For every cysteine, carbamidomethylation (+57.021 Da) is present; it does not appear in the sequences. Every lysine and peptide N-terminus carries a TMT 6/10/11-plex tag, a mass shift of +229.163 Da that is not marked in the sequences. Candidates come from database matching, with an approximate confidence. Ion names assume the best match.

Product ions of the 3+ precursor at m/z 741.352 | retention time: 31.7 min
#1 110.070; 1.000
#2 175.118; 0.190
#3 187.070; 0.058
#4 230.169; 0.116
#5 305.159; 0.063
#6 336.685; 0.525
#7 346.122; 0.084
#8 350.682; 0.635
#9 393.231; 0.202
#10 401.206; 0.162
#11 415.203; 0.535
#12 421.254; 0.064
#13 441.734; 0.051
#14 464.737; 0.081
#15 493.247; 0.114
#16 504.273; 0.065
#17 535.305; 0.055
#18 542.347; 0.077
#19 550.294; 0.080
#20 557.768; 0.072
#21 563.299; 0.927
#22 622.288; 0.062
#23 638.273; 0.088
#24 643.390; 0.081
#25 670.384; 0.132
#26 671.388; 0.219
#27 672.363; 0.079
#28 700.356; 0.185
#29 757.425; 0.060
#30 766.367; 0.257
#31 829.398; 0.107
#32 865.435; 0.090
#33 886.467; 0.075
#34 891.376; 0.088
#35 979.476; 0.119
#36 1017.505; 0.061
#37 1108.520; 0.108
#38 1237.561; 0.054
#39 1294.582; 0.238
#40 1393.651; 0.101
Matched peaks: Imm-H (110.070), y1 (175.118), int. GE (187.070), intact tag (230.169), y2-17 (305.159), int. SEE (346.122), b4^2 (350.682), b1 (393.231), b5^2 (415.203), y3 (421.254), b6^2 (464.737), b7^2 (493.247), a3 (535.305), y4 (550.294), b8^2 (557.768), b3 (563.299), b9^2 (622.288), a4 (672.363), b4 (700.356), y6 (766.367), b5 (829.398), y7 (865.435), y8 (979.476), y9 (1108.520), y10 (1237.561), y11 (1294.582), y12 (1393.651)
Suggested sequence: YP[+15.9949]GHEVGEENVSEEVFR
Probability correct: 0.75
Not ruled out: none close
Precursor neutral mass: 2221.034 Da

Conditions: Protein digestion was performed with trypsin. Method used for fragmentation: HCD.